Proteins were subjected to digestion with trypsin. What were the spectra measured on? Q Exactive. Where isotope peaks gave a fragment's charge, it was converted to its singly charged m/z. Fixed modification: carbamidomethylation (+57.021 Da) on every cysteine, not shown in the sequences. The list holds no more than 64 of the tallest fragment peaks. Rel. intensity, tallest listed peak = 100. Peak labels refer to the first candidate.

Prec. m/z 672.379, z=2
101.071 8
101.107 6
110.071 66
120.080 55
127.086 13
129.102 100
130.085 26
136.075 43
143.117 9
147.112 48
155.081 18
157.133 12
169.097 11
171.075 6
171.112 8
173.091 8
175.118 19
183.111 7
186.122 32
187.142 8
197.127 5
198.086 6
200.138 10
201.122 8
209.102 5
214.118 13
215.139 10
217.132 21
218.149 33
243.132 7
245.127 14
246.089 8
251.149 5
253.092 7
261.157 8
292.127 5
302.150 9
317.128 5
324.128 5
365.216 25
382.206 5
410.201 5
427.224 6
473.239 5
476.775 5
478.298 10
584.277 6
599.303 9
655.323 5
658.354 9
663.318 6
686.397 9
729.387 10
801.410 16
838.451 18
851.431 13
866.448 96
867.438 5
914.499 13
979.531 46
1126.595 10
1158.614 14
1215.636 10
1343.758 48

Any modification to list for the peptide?
Modifications to report: none.

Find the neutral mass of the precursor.
1342.743 Da = 2 × (m/z − 1.00728).

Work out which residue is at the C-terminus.
Lysine (K).

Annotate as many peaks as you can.
147.112 y1
218.149 y2
365.216 y3
478.298 y4
686.397 y6
801.410 y7
914.499 y8
1158.614 y10
1215.636 y11
186.122 b2
658.354 b6
729.387 b7
866.448 b8
979.531 b9
1126.595 b10
129.102 y1-H2O
130.085 y1-NH3
200.138 y2-H2O
201.122 y2-NH3
169.097 b2-NH3
101.107 a1
838.451 a8
127.086 internal-GP-CO
155.081 internal-GP
209.102 internal-AH
217.132 internal-PF-CO
245.127 internal-PF
251.149 internal-HL
261.157 internal-FI
302.150 internal-GPF
324.128 internal-DAH
473.239 internal-PFID
110.071 Imm-H
120.080 Imm-F

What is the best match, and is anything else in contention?
KGPFIDAHLFAK
How sure: 0.99

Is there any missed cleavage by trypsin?
Cleavage did not occur after K1; the total is 1.

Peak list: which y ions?
y1, y2, y3, y4, y6, y7, y8, y10 and y11.

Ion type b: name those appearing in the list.
b2, b6, b7, b8, b9 and b10.

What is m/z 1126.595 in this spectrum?
The peak at m/z 1126.595 belongs to b10, i.e. the first 10 residues (KGPFIDAHLF), charge 1+.